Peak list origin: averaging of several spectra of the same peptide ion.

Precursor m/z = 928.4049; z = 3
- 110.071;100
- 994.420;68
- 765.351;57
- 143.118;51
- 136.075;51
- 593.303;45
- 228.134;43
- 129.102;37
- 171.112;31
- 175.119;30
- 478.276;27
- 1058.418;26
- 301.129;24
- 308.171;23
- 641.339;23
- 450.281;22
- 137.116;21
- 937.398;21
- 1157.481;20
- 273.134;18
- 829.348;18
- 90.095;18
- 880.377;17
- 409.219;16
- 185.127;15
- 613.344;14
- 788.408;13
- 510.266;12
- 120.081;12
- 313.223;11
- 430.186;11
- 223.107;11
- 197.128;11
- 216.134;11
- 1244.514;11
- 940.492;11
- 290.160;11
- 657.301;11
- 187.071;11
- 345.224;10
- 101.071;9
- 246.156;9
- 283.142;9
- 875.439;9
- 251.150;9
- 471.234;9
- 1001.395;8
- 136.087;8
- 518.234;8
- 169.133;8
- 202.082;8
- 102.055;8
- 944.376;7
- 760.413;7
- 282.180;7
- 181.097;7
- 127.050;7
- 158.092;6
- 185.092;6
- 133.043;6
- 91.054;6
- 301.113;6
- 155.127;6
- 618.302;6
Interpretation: AVGLHYFSKGN[+0.9840]GENSYGGN[+0.9840]GDM[+15.9949]TYAR - 75%; or AVGLHYFSKGNGEN[+0.9840]SYGGN[+0.9840]GDM[+15.9949]TYAR - 20%
Too few site-determining ions to place the modification firmly.
Source protein: Outer membrane porin F (ompF, P02931)
Position in protein: 39-64
Taxon: Escherichia coli
Annotated peaks for the first candidate: imm. E 102.06, imm. H 110.07, imm. F 120.08, imm. Y 136.08, a2+ 143.12, y1-NH3+ 158.09, b2+ 171.11, y1+ 175.12, int. GE 187.07, int. NS 202.08, int. SK 216.13, b3+ 228.13, y2+ 246.16, int. LH 251.15, int. HY-CO 273.13, int. GEN 301.11, int. HY 301.13, int. GLH 308.17, y3+ 409.22, a5+ 450.28, int. GLHY 471.23, b5+ 478.28, y4+ 510.27, y5-CH4SO+ 593.30, a6+ 613.34, b6+ 641.34, y5+ 657.30, a7+ 760.41, y7-CH4SO+ 765.35, b7+ 788.41, y7+ 829.35, b8+ 875.44, y8-CH4SO+ 880.38, y9-CH4SO+ 937.40, y8+ 944.38, y10-CH4SO+ 994.42, y9+ 1001.40, y10+ 1058.42, y11-CH4SO+ 1157.48, y12-CH4SO+ 1244.51

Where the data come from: The biological source of the sample is Escherichia coli. MS/MS fragmentation: HCD.